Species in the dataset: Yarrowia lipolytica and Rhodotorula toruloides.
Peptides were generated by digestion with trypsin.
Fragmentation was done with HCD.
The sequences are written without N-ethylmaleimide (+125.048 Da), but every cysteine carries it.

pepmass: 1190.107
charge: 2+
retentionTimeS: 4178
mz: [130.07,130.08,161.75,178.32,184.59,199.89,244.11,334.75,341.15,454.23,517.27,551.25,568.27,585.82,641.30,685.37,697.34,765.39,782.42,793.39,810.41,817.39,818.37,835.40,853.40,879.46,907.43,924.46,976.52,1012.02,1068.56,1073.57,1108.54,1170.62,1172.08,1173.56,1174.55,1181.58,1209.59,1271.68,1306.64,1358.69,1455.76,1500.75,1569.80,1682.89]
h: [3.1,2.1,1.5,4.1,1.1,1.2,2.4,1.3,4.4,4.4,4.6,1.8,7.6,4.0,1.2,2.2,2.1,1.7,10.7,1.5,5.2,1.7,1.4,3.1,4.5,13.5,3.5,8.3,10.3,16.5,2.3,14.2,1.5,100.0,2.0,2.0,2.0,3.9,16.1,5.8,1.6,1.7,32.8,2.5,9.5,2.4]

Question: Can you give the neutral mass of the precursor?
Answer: Taking the proton mass 1.00728 off the m/z and then multiplying by 2 gives 2378.199 Da.

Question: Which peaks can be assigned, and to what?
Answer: b2+ at 244.11; internal-PDQ at 341.15; internal-LPDQ at 454.23; y5+ at 517.27; internal-PDQLN at 568.27; y12++ at 585.82; y7+ at 685.37; b6+ at 697.34; y8-NH3+ at 765.39; y8+ at 782.42; b7-NH3+ at 793.39; b7+ at 810.41; y9+ at 879.46; b8-NH3+ at 907.43; b8+ at 924.46; y10+ at 976.52; y20++ at 1012.02; y21++ at 1068.56; y11+ at 1073.57; b10+ at 1108.54; y12+ at 1170.62; b11+ at 1209.59; y13+ at 1271.68; b12+ at 1306.64; y15+ at 1455.76; b14+ at 1500.75; y16+ at 1569.80; y17+ at 1682.89

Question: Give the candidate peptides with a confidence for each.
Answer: GWLPDQLNPSTPPPPPPAPASSR
How sure: 0.99